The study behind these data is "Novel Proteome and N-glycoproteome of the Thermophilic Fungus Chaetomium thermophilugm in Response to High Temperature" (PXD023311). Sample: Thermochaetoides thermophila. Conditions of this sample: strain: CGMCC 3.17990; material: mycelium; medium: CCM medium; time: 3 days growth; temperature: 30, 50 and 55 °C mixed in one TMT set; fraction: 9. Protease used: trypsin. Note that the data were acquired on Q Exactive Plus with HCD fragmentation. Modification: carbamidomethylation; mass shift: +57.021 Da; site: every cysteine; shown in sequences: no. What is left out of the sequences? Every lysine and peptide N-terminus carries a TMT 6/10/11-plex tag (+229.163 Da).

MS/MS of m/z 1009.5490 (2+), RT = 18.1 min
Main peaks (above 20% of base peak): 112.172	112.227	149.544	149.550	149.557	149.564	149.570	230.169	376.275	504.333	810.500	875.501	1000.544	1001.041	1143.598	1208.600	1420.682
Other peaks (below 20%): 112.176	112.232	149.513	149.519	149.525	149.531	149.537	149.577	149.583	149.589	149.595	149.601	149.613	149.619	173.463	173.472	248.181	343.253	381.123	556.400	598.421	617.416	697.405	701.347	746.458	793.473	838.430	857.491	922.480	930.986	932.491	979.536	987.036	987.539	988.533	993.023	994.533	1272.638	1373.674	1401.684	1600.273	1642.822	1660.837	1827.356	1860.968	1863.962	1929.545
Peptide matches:
* IVRPDMSDEEIQK: confident, 99%
Chemical formula: C81[13C]8H150N20[15N]2O28S
Monoisotopic mass: 2017.0920 Da
Explained intensity: 51%
From protein: t-SNARE coiled-coil homology domain-containing protein (CTHT_0048070, G0SAW9)
Protein positions: 186-198
Taxon: Chaetomium thermophilum
Observed mass: 2017.083 Da
What each peak is:
- y1, 376.275
- y2, 504.333
- y3, 617.416
- y4, 746.458
- y5, 875.501
- y8, 1208.600
- y10, 1420.682
- y12^2, 838.430
- b1, 343.253
- b3, 598.421
- b5, 810.500
- b8, 1143.598
- b9, 1272.638
- b10, 1401.684
- b10^2, 701.347
- b12, 1642.822
- y5-H2O, 857.491
- b5-NH3, 793.473
- p-H2O^2, 1000.544
- p-NH3^2, 1001.041
- cleaved tag, 230.169